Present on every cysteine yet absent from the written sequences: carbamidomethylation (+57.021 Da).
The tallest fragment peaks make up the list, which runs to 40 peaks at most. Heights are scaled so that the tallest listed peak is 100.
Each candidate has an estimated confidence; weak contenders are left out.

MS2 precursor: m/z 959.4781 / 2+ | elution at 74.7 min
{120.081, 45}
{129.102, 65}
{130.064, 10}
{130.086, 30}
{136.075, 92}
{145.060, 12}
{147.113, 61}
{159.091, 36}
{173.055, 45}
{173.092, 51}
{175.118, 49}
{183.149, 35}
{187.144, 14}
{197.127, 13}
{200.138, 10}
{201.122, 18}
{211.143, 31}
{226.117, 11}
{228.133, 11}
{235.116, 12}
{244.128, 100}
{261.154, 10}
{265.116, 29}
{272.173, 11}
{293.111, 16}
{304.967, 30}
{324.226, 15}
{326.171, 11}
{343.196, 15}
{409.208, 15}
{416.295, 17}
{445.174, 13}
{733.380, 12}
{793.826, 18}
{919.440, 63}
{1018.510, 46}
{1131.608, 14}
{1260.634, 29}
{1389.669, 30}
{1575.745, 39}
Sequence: TAAVWEEIVGESN(deam)DKLR (confidence 0.90)
Mods: deamidation on N13
Precursor mass error: -3.3 ppm
Intensity explained: 43%
Backbone bonds with an ion: 11 of 16
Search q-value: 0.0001
Organism: Mus musculus
Precursor neutral mass: 1916.942 Da
Annotated peaks:
{120.081, 45} n/a
{129.102, 65} n/a
{130.064, 10} n/a
{130.086, 30} n/a
{136.075, 92} n/a
{145.060, 12} n/a
{147.113, 61} n/a
{159.091, 36} immonium W
{173.055, 45} n/a
{173.092, 51} b_2
{175.118, 49} y_1
{183.149, 35} n/a
{187.144, 14} n/a
{197.127, 13} n/a
{200.138, 10} n/a
{201.122, 18} n/a
{211.143, 31} n/a
{226.117, 11} b_3-H2O
{228.133, 11} n/a
{235.116, 12} n/a
{244.128, 100} b_3
{261.154, 10} n/a
{265.116, 29} n/a
{272.173, 11} n/a
{293.111, 16} n/a
{304.967, 30} n/a
{324.226, 15} n/a
{326.171, 11} n/a
{343.196, 15} b_4
{409.208, 15} n/a
{416.295, 17} y_3
{445.174, 13} n/a
{733.380, 12} y_6
{793.826, 18} n/a
{919.440, 63} y_8
{1018.510, 46} y_9
{1131.608, 14} y_10
{1260.634, 29} y_11
{1389.669, 30} y_12
{1575.745, 39} y_13

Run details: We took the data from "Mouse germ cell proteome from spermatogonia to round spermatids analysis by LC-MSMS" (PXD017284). Sample source (organism): Mus musculus. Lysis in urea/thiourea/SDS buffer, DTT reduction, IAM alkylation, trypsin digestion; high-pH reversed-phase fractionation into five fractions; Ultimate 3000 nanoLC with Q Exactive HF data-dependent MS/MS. Sample details: material: male germ cells; fraction: fraction 1. Protein digestion was performed with trypsin. Mass spectrometer Q Exactive HF, fragmentation HCD.